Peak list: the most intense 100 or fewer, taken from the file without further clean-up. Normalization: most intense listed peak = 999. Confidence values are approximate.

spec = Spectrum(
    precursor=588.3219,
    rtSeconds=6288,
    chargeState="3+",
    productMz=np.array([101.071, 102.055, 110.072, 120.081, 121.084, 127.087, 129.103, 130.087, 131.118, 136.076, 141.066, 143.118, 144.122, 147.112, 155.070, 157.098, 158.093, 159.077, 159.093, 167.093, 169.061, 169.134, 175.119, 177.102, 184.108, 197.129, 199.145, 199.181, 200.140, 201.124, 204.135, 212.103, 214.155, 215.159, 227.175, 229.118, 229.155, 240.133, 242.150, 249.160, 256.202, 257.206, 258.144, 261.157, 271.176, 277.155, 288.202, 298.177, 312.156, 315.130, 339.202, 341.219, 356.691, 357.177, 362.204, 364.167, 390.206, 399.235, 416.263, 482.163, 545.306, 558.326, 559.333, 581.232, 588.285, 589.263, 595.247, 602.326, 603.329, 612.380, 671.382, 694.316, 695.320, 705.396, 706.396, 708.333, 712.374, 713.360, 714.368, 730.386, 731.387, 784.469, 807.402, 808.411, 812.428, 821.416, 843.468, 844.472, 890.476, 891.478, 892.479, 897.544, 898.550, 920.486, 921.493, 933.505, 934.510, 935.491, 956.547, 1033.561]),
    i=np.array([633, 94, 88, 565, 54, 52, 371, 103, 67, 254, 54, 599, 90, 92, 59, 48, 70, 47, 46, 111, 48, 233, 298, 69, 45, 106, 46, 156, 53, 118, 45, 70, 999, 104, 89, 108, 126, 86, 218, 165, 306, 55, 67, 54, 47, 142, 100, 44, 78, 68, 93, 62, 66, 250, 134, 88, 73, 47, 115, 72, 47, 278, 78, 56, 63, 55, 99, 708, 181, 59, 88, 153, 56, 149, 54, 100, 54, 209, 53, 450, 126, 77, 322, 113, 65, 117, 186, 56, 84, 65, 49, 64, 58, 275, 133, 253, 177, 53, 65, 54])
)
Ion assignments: 175.119: y1 +R; 288.202: y2 +L; 416.263: y3 +Q; 545.306: y4 +E; 602.326: y5 +G; 730.386: y6 +Q; 843.468: y7 +L; 956.547: y8 +L; 157.098: b1 +(+57.02)-V; 581.232: b5; 694.316: b6 +L; 807.402: b7 +L; 920.486: b8 +L; 1033.561: b9 +L; 158.093: y1-NH3; 271.176: y2-NH3; 399.235: y3-NH3; 712.374: y6-H2O; 713.360: y6-NH3; 356.691: y6-H2O++; 129.103: a1; 315.130: int. QGE; 101.071: imm(Q); 102.055: imm(E); 110.072: imm(H); 603.329: y5 M+1; 695.320: b6 M+1; 714.368: y6-NH3 M+1; 731.387: y6 M+1; 808.411: b7 M+1; 844.472: y7 M+1; 921.493: b8 M+1
Ranked matches:
  (+57.02)-VGDDHLLLLQGEQLR (confidence 40%)
  VGDDH(+57.02)LLLLQGEQLR (confidence 30%)
Precursor neutral mass: 1761.944 Da

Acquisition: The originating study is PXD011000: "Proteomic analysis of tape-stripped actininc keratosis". The sample under study is from Homo sapiens. Recorded for this sample: material: skin stratum corneum (tape strip); clinical group: actinic keratosis lesion. Proteolysis was carried out with trypsin. The fragmentation method was HCD, and the measurements were made on Q Exactive.